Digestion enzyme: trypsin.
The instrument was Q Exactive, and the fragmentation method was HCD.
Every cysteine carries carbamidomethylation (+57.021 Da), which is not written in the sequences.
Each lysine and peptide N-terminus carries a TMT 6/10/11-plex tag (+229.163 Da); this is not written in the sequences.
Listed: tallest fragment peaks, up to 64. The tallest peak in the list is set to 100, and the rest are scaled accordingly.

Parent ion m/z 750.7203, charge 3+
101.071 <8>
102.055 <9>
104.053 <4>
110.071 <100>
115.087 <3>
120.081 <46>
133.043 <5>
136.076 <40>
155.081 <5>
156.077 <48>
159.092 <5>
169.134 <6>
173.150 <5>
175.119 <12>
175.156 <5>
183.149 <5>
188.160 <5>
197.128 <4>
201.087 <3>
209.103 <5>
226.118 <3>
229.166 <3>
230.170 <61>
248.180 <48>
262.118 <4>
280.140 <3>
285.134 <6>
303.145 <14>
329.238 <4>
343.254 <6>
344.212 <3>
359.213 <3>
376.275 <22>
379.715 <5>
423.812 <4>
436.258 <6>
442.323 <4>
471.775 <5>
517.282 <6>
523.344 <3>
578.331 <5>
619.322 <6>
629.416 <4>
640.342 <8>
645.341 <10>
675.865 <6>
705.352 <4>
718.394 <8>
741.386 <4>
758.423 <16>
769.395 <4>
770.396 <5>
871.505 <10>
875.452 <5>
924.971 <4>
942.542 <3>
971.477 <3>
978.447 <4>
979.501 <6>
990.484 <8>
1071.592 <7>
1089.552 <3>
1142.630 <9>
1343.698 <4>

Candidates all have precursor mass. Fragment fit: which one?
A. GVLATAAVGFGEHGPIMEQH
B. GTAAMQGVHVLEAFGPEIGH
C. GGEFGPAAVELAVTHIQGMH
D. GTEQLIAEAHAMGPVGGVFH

The answer is GTEQLIAEAHAMGPVGGVFH, option D.

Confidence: confident
Fragment annotation: 101.07 is immonium Q, 102.06 is immonium E, 104.05 is immonium M, 110.07 is immonium H, 120.08 is immonium F, 155.08 is GP internal, 156.08 is y1, 169.13 is PV-CO internal, 197.13 is PV internal, 201.09 is AE internal, 209.10 is AH internal, 230.17 is whole tag, 280.14 is AHA internal, 285.13 is y2-H2O, 303.15 is y2, 517.28 is b3, 640.34 is b10²⁺, 645.34 is b4, 675.87 is b11²⁺, 741.39 is b12²⁺, 758.42 is b5, 769.40 is y8, 871.51 is b6, 924.97 is b17²⁺, 942.54 is b7, 971.48 is y10, 1071.59 is b8, 1142.63 is b9